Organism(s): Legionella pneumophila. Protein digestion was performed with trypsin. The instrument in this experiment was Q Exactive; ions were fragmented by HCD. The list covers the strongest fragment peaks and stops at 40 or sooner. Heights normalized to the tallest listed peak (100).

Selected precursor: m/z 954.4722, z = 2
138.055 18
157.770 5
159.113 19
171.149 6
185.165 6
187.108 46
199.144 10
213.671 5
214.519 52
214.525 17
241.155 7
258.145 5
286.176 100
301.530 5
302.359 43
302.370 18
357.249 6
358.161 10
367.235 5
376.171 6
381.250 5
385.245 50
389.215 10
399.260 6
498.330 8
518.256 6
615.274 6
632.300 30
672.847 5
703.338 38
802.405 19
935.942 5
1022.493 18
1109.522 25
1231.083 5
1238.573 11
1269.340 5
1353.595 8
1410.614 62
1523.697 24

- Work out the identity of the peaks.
  y3 +NQK: 389.215
y4 +E: 518.256
y5 +N: 632.300
y6 +A: 703.338
y7 +V: 802.405
y9 +GY: 1022.493
y10 +S: 1109.522
y11 +E: 1238.573
y12 +D: 1353.595
y13 +G: 1410.614
y14 +L: 1523.697
b2 +SV: 187.108
b3 +V: 286.176
b4 +V: 385.245
b5 +L: 498.330
y2-NH3: 258.145
y5-NH3: 615.274
b4-H2O: 367.235
a2: 159.113
a4: 357.249
VV-CO internal: 171.149
VV internal: 199.144

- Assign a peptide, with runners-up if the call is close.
  SVVVLGDESGYVANENQK
Confidence: very strong

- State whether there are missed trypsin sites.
  None.

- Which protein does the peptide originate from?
  Cytochrome bd-I oxidase subunit I (cydA, A0A378K6Z5), residues 236 to 253 (not unique: other genes encoding it, 5).

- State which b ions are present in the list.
  b2, b3, b4 and b5.

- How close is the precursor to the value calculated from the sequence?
  From the calculated m/z, 954.4709, an error of +1.4 ppm follows.